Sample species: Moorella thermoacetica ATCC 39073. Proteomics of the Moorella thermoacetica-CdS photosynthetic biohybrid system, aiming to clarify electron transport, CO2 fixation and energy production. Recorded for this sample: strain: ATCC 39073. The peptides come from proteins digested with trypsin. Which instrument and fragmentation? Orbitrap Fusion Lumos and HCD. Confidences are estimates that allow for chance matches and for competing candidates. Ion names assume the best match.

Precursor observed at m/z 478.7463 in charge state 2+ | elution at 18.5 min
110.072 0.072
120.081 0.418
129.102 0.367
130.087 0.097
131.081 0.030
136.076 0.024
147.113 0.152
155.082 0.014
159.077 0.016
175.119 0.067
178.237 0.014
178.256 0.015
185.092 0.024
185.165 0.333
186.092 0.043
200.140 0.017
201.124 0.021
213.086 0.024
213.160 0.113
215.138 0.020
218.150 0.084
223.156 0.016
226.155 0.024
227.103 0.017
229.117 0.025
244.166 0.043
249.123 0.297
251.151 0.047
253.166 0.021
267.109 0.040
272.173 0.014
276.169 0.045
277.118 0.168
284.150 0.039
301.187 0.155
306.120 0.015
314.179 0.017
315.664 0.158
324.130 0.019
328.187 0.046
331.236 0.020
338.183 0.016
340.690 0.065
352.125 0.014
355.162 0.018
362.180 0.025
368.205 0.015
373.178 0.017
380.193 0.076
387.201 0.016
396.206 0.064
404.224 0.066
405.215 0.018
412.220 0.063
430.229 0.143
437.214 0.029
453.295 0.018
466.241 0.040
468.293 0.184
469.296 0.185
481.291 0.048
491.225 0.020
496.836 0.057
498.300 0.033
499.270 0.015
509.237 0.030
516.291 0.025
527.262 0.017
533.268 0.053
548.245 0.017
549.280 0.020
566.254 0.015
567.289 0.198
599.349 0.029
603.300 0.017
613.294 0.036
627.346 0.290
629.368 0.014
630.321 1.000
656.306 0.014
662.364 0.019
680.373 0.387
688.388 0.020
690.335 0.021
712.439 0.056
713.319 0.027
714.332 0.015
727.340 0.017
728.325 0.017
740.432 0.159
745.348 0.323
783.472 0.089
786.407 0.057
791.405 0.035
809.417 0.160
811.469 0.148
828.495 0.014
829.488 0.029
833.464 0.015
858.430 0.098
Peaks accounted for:
147.113	y1 +K
244.166	y2 +P
301.187	y3 +G
430.229	y4 +E
567.289	y5 +H
284.150	y5(2+)
680.373	y6 +L
340.690	y6(2+)
809.417	y7 +E
405.215	y7(2+)
277.118	b2 +FE
527.262	b4 +LH
656.306	b5 +E
713.319	b6 +G
129.102	y1-H2O
130.087	y1-NH3
226.155	y2-H2O
412.220	y4-H2O
549.280	y5-H2O
662.364	y6-H2O
791.405	y7-H2O
396.206	y7-H2O(2+)
249.123	a2
499.270	a4
306.120	internal HEG-H2O
324.130	internal HEG
362.180	internal ELH-H2O
380.193	internal ELH
437.214	internal LHEG
509.237	internal ELHE
110.072	imm. H
120.081	imm. F
Possible peptides: {"FELHEGPK": 0.99}
Mods: none; Elemental formula: C44H65N11O13; Calculated monoisotopic mass: 955.4763 Da; Precursor mass error: +1.8 ppm; Precursor neutral mass: 955.478 Da; Order not fixed by the main ion series: none
Probably mixed in: VLDPEQTR (2+), giving y1 175.119, b2 213.160, y2 276.169, b3 328.187, y3 404.224, y4 533.268, y5 630.321, y6 745.348, y7 858.430